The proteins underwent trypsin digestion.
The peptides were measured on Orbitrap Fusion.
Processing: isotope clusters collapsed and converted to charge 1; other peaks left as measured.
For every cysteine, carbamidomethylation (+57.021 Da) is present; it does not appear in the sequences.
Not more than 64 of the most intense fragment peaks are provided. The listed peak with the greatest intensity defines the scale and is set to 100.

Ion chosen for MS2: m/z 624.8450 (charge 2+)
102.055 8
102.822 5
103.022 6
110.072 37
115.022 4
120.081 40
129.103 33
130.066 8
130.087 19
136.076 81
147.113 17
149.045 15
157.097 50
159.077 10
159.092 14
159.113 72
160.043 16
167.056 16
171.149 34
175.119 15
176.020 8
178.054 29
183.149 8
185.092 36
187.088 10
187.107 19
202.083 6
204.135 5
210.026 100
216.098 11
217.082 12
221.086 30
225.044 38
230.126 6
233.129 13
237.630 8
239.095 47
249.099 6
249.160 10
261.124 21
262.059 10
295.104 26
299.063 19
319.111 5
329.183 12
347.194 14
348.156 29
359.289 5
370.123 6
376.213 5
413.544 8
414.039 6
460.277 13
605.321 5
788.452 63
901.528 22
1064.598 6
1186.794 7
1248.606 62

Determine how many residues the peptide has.
Length: 11 residues.

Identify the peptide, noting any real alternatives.
SPYISQLIAEK
Reliability: 0.99

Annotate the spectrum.
y1 at 147.113 | y3 at 347.194 | y4 at 460.277 | y7 at 788.452 | y8 at 901.528 | y9 at 1064.598 | b2 at 185.092 | b3 at 348.156 | y1-H2O at 129.103 | y1-NH3 at 130.087 | y3-H2O at 329.183 | a2 at 157.097 | immonium E at 102.055 | immonium Y at 136.076